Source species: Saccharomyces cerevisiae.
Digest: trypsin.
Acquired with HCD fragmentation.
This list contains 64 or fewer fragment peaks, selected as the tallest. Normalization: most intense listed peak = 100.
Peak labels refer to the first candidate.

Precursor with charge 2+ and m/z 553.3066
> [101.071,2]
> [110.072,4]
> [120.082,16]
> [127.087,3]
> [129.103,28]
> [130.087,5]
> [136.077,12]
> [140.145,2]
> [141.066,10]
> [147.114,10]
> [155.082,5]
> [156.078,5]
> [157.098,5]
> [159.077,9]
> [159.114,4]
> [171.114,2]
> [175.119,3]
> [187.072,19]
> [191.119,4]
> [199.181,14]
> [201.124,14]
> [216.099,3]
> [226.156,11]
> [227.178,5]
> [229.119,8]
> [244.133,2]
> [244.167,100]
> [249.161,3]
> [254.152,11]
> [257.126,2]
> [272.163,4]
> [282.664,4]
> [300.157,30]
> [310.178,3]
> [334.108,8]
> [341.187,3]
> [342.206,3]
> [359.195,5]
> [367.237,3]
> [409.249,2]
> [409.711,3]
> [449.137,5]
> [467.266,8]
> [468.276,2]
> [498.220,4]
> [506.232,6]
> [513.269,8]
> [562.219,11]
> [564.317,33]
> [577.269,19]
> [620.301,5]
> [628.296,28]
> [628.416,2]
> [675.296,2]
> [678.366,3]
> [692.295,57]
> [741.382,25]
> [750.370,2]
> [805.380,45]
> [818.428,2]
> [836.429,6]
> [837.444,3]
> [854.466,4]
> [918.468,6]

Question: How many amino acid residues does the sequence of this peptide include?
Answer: The peptide has 11 residues.

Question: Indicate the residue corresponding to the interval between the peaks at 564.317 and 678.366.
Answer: Observed difference: 114.049. Matching residue: asparagine (N). Residue mass: 114.043.

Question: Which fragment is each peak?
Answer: 110.072 -> H immonium; 129.103 -> a2; 156.078 -> y1; 157.098 -> b2; 257.126 -> y2; 282.664 -> y5(2+); 409.711 -> y8-H2O(2+); 467.266 -> y4; 564.317 -> y5; 678.366 -> y6; 818.428 -> y8-H2O; 836.429 -> y8

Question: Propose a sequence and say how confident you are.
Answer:
* GVIGTNPPITH (high)
Probably mixed in: ADILDAM(+15.99)DPK, 2+, precursor 552.77. Ions: 147.114 -> y1; 187.072 -> b2; 244.167 -> y2; 300.157 -> b3; 359.195 -> y3; 506.232 -> y4; 577.269 -> y5; 692.295 -> y6; 805.380 -> y7; 918.468 -> y8